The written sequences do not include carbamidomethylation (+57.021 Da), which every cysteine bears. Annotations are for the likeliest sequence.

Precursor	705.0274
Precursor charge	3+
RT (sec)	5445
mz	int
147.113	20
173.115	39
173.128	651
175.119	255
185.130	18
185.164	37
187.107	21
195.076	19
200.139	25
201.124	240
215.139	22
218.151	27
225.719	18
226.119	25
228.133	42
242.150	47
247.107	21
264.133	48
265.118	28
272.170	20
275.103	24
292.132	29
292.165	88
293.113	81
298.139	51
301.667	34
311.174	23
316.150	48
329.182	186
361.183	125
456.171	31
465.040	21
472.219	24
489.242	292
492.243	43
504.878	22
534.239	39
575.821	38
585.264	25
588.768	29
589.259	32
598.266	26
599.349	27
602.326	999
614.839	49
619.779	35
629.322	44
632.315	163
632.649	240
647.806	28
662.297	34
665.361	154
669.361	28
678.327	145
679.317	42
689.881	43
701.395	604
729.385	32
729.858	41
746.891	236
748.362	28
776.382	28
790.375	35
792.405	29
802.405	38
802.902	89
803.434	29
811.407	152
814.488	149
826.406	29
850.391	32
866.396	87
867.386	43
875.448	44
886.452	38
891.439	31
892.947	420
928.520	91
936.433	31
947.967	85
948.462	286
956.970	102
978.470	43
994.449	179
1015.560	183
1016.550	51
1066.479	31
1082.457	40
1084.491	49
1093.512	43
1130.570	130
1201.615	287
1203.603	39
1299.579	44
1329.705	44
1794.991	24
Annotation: 602.326 y5; 173.128 a2; 701.395 y6; 892.947 y15 2+; 489.242 y4; 1201.615 y11; 948.462 y16-NH3 2+; 175.119 y1; 201.124 b2; 746.891 y13 2+; 329.182 b3; 1015.560 y9; 665.361 y12 2+; 811.407 y14 2+; 814.488 y7; 1130.570 y10; 361.183 y3; 956.970 y16 2+; 928.520 y8; 802.902 y14-NH3 2+; 292.165 internal YK; 947.967 y16-H2O 2+; 293.113 internal YE; 264.133 internal QY-CO; 242.150 internal LQ; 1329.705 y12; 1299.579 b11; 492.243 b4; 228.133 internal NL; 802.405 y14-H2O 2+; 301.667 y5 2+; 292.132 internal QY; 265.118 internal YE-CO; 200.139 internal KA; 275.103 internal YE-H2O; 472.219 y4-NH3; 311.174 b3-H2O
Putative IDs:
- SLQYEYKAN[+0.9840]SNLVLQADR | 0.98
Modified residues: deamidation on N9; Monoisotopic mass: 2112.0487 Da; Precursor mass error: +5.5 ppm; Bond coverage: 15 of 17; Taxon: Homo sapiens

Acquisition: Sample source (organism): Homo sapiens. Recorded for this sample: strain: HEK293T; material: cells. Protease for the digest: trypsin. Tandem mass spectra were obtained by HCD.